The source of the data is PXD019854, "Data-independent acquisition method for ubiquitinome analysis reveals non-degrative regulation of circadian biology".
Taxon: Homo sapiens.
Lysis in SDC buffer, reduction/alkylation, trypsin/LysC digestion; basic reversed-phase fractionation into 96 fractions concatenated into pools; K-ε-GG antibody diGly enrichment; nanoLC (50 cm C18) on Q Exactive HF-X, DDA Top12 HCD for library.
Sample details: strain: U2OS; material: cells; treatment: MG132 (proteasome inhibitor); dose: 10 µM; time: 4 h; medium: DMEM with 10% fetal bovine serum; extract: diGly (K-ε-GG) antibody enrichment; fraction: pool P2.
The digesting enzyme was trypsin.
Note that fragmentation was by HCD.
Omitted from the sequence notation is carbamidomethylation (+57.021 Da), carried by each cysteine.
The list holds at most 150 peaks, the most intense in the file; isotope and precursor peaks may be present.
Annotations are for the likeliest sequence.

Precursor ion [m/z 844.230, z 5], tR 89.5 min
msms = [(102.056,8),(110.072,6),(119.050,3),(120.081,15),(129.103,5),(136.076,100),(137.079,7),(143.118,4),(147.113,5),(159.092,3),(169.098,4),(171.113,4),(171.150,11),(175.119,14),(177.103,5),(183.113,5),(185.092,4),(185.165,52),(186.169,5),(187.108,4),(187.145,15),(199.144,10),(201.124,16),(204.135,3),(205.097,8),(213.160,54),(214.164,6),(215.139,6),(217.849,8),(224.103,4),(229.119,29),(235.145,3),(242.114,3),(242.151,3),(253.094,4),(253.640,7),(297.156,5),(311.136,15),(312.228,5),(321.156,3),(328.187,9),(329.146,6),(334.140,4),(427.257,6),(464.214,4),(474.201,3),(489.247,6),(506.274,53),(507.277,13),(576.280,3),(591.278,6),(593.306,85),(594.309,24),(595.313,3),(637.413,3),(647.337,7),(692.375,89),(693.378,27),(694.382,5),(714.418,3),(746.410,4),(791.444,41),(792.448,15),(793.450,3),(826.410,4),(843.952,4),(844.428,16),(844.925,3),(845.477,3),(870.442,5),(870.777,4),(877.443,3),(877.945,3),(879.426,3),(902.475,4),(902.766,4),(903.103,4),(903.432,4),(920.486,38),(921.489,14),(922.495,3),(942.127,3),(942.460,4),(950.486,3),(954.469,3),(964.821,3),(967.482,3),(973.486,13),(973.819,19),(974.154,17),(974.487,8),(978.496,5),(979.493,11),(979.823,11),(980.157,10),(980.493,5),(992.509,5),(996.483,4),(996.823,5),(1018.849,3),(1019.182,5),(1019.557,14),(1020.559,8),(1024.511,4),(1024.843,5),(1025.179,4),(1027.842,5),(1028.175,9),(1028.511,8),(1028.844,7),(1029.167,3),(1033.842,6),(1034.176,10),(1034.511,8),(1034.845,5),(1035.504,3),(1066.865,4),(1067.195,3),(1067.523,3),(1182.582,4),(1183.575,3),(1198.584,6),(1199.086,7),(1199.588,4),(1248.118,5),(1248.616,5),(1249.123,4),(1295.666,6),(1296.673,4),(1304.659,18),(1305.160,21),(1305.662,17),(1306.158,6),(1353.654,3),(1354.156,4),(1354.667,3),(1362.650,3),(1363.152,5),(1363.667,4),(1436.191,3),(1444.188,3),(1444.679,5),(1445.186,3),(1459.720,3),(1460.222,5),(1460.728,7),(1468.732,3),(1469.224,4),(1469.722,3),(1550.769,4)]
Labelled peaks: 175.119 -> y1, 506.274 -> y4, 253.640 -> y4²⁺, 593.306 -> y5, 297.156 -> y5²⁺, 692.375 -> y6, 791.444 -> y7, 920.486 -> y8, 1019.557 -> y9, 213.160 -> b2, 312.228 -> b3, 427.257 -> b4, 879.426 -> b8, 978.496 -> b9, 1182.582 -> b11, 1295.666 -> b12, 877.443 -> b15²⁺, 1248.118 -> b22²⁺, 1304.659 -> b23²⁺, 950.486 -> b26³⁺, 1468.732 -> b27²⁺, 979.493 -> b27³⁺, 1033.842 -> b28³⁺, 1066.865 -> b29³⁺, 321.156 -> y2-NH3, 489.247 -> y4-NH3, 576.280 -> y5-NH3, 902.475 -> y8-H2O, 1459.720 -> b27-H2O²⁺, 185.165 -> a2, 169.098 -> PA internal, 171.150 -> VV-CO internal, 177.103 -> GF-CO internal, 185.092 -> PS internal, 187.108 -> VS internal, 199.144 -> VV internal, 201.124 -> DI-CO internal, 205.097 -> GF internal, 224.103 -> PSG-H2O internal, 229.119 -> DI internal, 242.114 -> PSG internal, 253.094 -> HD internal, 328.187 -> LVD internal, 329.146 -> PSGS internal, 591.278 -> PSGSYV internal, 102.056 -> immonium E, 110.072 -> immonium H, 120.081 -> immonium F, 136.076 -> immonium Y, 137.079 -> immonium Y+i, 186.169 -> a2+i, 214.164 -> b2+i, 507.277 -> y4+i, 594.309 -> y5+i, 595.313 -> y5+2i, 693.378 -> y6+i, 694.382 -> y6+2i, 792.448 -> y7+i, 793.450 -> y7+2i, 877.945 -> b15²⁺+i, 921.489 -> y8+i, 922.495 -> y8+2i, 979.823 -> b27³⁺+i, 980.157 -> b27³⁺+2i, 980.493 -> b27³⁺+3i, 1020.559 -> y9+i, 1034.176 -> b28³⁺+i, 1034.511 -> b28³⁺+2i, 1034.845 -> b28³⁺+3i, 1067.195 -> b29³⁺+i, 1067.523 -> b29³⁺+2i, 1183.575 -> b11+i, 1248.616 -> b22²⁺+i, 1249.123 -> b22²⁺+2i, 1296.673 -> b12+i, 1305.160 -> b23²⁺+i, 1305.662 -> b23²⁺+2i, 1306.158 -> b23²⁺+3i, 1460.222 -> b27-H2O²⁺+i, 1460.728 -> b27-H2O²⁺+2i, 1469.224 -> b27²⁺+i, 1469.722 -> b27²⁺+2i
Candidate peptides:
* VLVDGEEHVGFLK[GG]TDGSFVVHDIPSGSYVVEVVSPAYR (confidence 99%)
Mods: a diglycine remnant of ubiquitin on K13; Calculated mass: 4216.1117 Da; Bond coverage: 20 of 37; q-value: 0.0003; From protein: Endoplasmic reticulum membrane protein complex subunit 7 (EMC7, Q9NPA0); Protein positions: 67-104; Taxon: Homo sapiens; Observed mass: 4216.114 Da